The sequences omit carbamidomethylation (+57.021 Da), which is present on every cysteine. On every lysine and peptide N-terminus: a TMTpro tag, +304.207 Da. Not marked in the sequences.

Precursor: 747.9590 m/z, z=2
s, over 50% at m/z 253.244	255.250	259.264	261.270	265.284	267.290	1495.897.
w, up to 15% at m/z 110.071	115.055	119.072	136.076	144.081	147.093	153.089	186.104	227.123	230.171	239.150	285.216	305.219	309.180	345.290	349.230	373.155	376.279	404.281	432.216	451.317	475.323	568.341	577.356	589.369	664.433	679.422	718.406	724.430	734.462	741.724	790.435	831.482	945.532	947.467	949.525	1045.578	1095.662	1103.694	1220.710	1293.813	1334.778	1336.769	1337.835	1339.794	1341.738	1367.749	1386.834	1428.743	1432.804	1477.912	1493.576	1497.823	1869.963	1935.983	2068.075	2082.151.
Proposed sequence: VANELNVK - probable, 90%
Mods: only the fixed ones; Formula: C54[13C]14H117N13[15N]4O19; Share of listed intensity explained: 4%; Cleavages seen: 7 of 7; Source protein: Solute carrier family 66 member 2 (Slc66a2, A0A8C2N1J6); Taxon: Cricetulus griseus; Precursor neutral mass: 1493.903 Da; Order not shown by the fragments: none
Peak labels:
451.317: y1+
664.433: y3+
404.281: b1+
475.323: b2+
589.369: b3+
718.406: b4+
831.482: b5+
945.532: b6+

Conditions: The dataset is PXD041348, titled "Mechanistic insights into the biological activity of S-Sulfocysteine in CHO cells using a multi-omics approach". Sample species: Cricetulus griseus. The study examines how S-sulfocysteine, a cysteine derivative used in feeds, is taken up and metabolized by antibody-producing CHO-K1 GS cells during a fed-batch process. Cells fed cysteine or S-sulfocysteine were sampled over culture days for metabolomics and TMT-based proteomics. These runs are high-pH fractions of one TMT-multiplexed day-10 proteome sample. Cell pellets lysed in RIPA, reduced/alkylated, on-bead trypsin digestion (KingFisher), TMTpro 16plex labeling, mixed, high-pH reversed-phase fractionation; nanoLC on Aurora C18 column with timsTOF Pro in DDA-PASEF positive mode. Conditions of this sample: run type: fraction series; strain: CHO-K1 GS; material: cells; extract: tryptic peptides, high pH reversed-phase fraction; fraction: fraction 3. For digestion, trypsin was used. Data were collected on timsTOF Pro.